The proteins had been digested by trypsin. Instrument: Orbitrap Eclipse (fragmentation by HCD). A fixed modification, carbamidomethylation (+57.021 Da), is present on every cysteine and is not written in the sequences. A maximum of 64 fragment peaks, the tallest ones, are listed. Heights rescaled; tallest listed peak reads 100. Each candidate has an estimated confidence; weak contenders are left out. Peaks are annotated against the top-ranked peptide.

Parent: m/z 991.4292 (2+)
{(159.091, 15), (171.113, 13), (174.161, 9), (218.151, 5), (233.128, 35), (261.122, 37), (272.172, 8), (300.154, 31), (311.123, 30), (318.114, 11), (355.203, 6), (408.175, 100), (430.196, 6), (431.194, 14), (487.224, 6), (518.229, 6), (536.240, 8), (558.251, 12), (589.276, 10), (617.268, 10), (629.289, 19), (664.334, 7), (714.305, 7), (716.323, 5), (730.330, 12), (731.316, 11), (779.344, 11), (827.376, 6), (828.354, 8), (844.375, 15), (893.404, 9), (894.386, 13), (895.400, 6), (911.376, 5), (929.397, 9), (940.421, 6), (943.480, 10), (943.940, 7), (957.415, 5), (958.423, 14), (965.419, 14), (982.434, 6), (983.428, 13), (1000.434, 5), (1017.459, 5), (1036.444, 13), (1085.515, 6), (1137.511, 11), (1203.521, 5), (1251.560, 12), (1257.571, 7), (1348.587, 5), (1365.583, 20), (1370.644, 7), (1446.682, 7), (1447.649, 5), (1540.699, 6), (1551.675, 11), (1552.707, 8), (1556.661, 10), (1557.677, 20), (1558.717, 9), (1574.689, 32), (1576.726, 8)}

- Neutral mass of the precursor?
  Take the m/z, subtract 1.00728, multiply what remains by 2, and you get 1980.844 Da.

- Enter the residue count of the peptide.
  Number of residues: 17.

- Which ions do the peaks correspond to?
  y2 +YE: 311.123
y3 +P: 408.175
y4 +Q: 536.240
y5 +K: 664.334
y6 +D: 779.344
y7 +D: 894.386
y8 +A: 965.419
y9 +A: 1036.444
y10 +T: 1137.511
y11 +N: 1251.560
y12 +N: 1365.583
y13 +W: 1551.675
b2 +LG: 171.113
b3 +E: 300.154
b4 +M: 431.194
b5 +W: 617.268
b6 +N: 731.316
b9 +NTA: 1017.459
b11 +AD: 1203.521
b14 +DKQ: 1574.689
y4-H2O: 518.229
y12-NH3: 1348.587
b6-NH3: 714.305
b8-NH3: 929.397
b9-NH3: 1000.434
b14-H2O: 1556.661
b14-NH3: 1557.677
b15-H2O²⁺: 827.376
a5: 589.276
p-H2O²⁺: 982.434
internal PY-CO: 233.128
internal PY: 261.122
internal GEM: 318.114
internal ADDK: 430.196
immonium W: 159.091

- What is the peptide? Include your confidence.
  LGEMWNNTAADDKQPYE - confident, 99%

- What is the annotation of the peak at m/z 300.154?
  Assignment for m/z 300.154: b3, i.e. the first 3 residues (LGE), charge 1+.

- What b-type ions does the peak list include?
  b2, b3, b4, b5, b6, b9, b11 and b14.